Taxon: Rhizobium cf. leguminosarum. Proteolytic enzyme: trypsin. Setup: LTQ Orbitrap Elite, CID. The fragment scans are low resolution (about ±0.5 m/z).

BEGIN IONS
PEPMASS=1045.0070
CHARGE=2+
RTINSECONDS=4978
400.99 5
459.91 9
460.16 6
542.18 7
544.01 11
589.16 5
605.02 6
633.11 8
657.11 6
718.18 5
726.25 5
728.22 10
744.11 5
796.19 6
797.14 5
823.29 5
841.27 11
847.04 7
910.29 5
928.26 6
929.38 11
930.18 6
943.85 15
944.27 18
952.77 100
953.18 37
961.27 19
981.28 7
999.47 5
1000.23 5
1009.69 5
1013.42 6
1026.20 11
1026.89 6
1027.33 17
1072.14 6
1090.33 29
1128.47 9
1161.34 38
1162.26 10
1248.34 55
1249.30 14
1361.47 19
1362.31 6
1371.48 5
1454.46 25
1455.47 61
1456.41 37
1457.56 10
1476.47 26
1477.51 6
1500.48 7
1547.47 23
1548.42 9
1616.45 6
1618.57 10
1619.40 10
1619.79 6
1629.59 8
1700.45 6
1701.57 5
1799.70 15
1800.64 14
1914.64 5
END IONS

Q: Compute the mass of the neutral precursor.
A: 2087.999 Da = 2 × (m/z − 1.00728).

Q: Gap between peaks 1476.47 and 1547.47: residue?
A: Gap: 71.00 | Match: alanine (A) | Residue mass: 71.04

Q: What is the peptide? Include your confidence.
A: {"IAPFIADLSAENEEEAVDR": "99%"}

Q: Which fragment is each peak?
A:
- a4, 400.99
- y4, 459.91
- b5, 542.18
- y5, 589.16
- y6, 718.18
- b7, 728.22
- b8-H2O, 823.29
- b8, 841.27
- b9-H2O, 910.29
- b9, 928.26
- y17-H2O²⁺, 943.85
- y8-NH3, 944.27
- y17²⁺, 952.77
- y8, 961.27
- b10-H2O, 981.28
- b10, 999.47
- y9, 1090.33
- b11, 1128.47
- y10, 1161.34
- y10 M+1, 1162.26
- y11, 1248.34
- y11 M+1, 1249.30
- y12, 1361.47
- y12 M+1, 1362.31
- b13, 1371.48
- y13, 1476.47
- y13 M+1, 1477.51
- b14, 1500.48
- y14, 1547.47
- y14 M+1, 1548.42
- b15, 1629.59
- b17, 1799.70
- b17 M+1, 1800.64
- b18, 1914.64